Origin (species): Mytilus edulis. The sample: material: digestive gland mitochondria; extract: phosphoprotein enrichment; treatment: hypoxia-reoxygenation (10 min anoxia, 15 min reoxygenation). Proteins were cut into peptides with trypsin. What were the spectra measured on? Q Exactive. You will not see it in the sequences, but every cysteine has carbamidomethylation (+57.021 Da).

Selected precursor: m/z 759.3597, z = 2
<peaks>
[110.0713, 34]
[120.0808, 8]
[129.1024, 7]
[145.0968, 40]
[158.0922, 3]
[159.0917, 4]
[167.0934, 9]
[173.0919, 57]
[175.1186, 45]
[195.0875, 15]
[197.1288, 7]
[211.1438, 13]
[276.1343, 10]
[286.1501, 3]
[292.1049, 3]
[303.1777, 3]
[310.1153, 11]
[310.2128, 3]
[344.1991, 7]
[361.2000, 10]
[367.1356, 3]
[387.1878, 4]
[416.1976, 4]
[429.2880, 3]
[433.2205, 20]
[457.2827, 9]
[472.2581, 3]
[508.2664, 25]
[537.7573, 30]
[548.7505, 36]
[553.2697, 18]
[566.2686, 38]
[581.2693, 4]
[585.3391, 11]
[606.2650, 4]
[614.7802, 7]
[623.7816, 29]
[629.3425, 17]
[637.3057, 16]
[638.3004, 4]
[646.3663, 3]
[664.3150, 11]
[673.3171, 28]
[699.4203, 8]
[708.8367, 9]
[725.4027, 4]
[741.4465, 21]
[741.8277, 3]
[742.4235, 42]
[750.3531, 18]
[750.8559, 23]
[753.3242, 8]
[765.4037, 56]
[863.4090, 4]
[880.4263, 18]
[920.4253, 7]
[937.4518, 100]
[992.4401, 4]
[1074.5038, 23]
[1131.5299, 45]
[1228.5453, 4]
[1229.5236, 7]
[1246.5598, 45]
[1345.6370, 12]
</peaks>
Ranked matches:
1. TAVDGHGDKEFWR - near certain
PTMs: none
Monoisotopic mass: 1516.7059 Da
From protein: Dolichyl-diphosphooligosaccharide--protein glycosyltransferase subunit 1 (MEDL_18296, A0A8S3R481)
Fragment matches:
175.1186,y1+
361.2000,y2+
508.2664,y3+
637.3057,y4+
765.4037,y5+
880.4263,y6+
937.4518,y7+
1074.5038,y8+
537.7573,y8++
1131.5299,y9+
566.2686,y9++
1246.5598,y10+
623.7816,y10++
1345.6370,y11+
673.3171,y11++
708.8367,y12++
173.0919,b2+
387.1878,b4+
581.2693,b6+
753.3242,b8+
158.0922,y1-NH3+
920.4253,y7-NH3+
1228.5453,y10-H2O+
1229.5236,y10-NH3+
614.7802,y10-H2O++
664.3150,y11-H2O++
863.4090,b9-H2O+
992.4401,b10-H2O+
145.0968,a2+
553.2697,a6+
750.3531,p-H2O++
750.8559,p-NH3++
167.0934,GH-CO internal
195.0875,GH internal
310.1153,DGH internal
367.1356,DGHG internal
110.0713,Imm-H
120.0808,Imm-F
159.0917,Imm-W